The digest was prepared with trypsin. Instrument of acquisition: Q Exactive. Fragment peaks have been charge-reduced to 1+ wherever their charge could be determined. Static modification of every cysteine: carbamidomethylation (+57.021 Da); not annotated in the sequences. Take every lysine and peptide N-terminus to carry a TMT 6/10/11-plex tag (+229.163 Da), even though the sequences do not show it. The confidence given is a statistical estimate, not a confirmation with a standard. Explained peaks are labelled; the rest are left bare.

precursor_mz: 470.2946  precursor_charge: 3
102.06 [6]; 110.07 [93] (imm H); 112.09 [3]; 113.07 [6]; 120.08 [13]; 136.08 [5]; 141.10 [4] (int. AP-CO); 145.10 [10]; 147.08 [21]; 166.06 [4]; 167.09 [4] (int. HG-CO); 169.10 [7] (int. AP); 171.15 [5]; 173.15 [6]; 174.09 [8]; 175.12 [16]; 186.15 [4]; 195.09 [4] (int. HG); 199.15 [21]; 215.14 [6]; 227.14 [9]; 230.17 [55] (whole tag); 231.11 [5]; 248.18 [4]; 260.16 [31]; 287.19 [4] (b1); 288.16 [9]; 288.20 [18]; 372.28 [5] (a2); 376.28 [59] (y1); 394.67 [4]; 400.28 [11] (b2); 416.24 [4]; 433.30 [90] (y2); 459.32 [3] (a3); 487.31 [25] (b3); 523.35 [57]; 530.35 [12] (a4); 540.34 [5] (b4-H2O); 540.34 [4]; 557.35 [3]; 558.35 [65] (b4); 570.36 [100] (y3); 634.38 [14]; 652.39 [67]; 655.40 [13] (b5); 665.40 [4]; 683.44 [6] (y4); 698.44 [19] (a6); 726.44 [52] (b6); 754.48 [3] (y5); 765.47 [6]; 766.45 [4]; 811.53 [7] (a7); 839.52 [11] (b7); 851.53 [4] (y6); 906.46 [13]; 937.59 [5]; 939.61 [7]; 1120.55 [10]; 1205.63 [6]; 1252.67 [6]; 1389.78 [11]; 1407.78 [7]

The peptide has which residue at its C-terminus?
Lysine [K].

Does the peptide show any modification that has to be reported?
None.

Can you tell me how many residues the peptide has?
A total of 10 residues.

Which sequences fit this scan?
GLSAPAIHGK, 99%

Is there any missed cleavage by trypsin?
No missed sites.

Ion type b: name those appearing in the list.
b1, b2, b3, b4, b5, b6 and b7.